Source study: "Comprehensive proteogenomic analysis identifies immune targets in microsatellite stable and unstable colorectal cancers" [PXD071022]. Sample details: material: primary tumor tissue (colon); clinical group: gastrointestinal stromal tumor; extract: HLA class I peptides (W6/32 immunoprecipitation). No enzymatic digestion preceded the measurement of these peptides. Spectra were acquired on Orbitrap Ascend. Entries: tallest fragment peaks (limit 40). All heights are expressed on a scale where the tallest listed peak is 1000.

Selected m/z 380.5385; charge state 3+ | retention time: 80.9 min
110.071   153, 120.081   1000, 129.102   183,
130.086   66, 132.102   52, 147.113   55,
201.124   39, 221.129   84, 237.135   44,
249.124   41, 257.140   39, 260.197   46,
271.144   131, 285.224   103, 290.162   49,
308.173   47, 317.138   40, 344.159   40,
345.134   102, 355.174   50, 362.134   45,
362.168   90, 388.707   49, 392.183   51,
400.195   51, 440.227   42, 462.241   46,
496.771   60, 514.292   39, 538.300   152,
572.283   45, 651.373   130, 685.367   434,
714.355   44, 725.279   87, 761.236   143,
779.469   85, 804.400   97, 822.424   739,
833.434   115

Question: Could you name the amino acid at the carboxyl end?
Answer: The residue is leucine or isoleucine (L/I).

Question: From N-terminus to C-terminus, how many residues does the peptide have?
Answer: A total of 9 residues.

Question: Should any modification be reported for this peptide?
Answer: No, none to report.

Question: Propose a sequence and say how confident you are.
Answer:
  FAVHFYRSL 0.99

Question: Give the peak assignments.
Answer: 110.071 is Imm-H | 120.081 is Imm-F | 132.102 is y1 | 201.124 is y2-H2O | 237.135 is internal-VH | 308.173 is internal-AVH | 496.771 is y8^2 | 538.300 is y4 | 685.367 is y5 | 822.424 is y6

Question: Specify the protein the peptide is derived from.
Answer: Calcium release-activated calcium channel protein 1 (ORAI1, Q96D31), residues 253 to 261.

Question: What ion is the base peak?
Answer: It is Imm-F at m/z 120.081: the immonium ion of phenylalanine.

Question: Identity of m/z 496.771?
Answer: The m/z 496.771 peak is y8^2, meaning the last 8 residues (AVHFYRSL), charge 2+.

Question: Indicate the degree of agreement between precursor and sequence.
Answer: The expected m/z is 380.5381, making the error +1.1 ppm.